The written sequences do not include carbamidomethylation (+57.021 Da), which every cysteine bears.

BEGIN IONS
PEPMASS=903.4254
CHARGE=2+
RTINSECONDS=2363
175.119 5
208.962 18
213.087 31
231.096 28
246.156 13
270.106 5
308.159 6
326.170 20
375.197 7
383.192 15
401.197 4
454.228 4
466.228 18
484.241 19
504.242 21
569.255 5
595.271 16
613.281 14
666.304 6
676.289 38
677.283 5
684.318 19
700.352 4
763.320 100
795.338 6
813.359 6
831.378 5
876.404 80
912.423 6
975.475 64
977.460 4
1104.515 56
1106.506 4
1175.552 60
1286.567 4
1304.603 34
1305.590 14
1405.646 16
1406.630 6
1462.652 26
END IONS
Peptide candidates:
  ETLGTEAEVISGDEEAR: very high, 99%
Share of listed intensity explained: 85%
Cleavages seen: 14 of 16
Organism: Amycolatopsis mediterranei
Residues whose order the peaks leave open: E1-T2, G12-D13
Peak labels:
y7: 763.32
y8: 876.40
y9: 975.48
y11: 1175.55
y10: 1104.52
y6: 676.29
y12: 1304.60
b2-H2O: 213.09
b2: 231.10
y14: 1462.65
y4: 504.24
b3-H2O: 326.17
b5-H2O: 484.24
b7-H2O: 684.32
y13: 1405.65
b4-H2O: 383.19
b6-H2O: 613.28
y2: 246.16
y3: 375.20
b9-H2O: 912.42
b8-H2O: 813.36
y1: 175.12
b8: 831.38
y12-H2O: 1286.57
b4: 401.20

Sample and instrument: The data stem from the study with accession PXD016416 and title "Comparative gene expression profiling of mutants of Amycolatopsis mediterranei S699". Sample from Amycolatopsis mediterranei S699. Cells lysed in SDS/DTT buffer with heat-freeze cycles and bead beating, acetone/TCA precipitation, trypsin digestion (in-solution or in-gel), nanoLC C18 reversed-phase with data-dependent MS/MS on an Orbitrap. Conditions of this sample: material: cells. The digestion used trypsin. The mass spectrometer used for acquisition was Q Exactive.